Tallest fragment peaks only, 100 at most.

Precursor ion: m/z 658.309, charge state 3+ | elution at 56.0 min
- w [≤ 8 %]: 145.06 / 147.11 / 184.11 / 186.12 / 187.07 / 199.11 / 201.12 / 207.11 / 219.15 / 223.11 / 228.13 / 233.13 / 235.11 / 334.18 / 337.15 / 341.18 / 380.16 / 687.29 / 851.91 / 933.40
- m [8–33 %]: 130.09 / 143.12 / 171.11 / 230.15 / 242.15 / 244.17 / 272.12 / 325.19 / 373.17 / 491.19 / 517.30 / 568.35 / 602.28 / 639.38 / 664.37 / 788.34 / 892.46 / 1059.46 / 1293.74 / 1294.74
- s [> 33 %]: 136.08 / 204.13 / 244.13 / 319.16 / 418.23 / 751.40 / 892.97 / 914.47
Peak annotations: 130.09 y1-NH3, 136.08 immonium Y, 145.06 a1, 147.11 y1, 186.12 y2-H2O, 187.07 internal GE, 201.12 internal VT, 204.13 y2, 207.11 internal SF-CO, 230.15 internal TK, 235.11 internal SF, 244.13 a2, 272.12 b2, 319.16 y3, 334.18 internal SFV, 373.17 b3, 418.23 y4, 517.30 y5, 664.37 y6, 751.40 y7, 914.47 y8, 1059.46 b9
Best hit: (cam)-DVTKEDQGEYSFVVDGK (fair)

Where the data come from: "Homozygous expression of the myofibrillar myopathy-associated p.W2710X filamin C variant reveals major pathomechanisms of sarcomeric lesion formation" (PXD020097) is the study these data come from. Species sampled: Mus musculus. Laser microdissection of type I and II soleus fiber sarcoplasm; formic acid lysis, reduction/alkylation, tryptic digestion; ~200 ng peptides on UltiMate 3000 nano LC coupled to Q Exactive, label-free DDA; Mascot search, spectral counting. Recorded for this sample: material: soleus muscle fiber sarcoplasm, laser-microdissected; extract: tryptic digest. Digestion of the proteins employed trypsin. For these measurements the instrument was Q Exactive.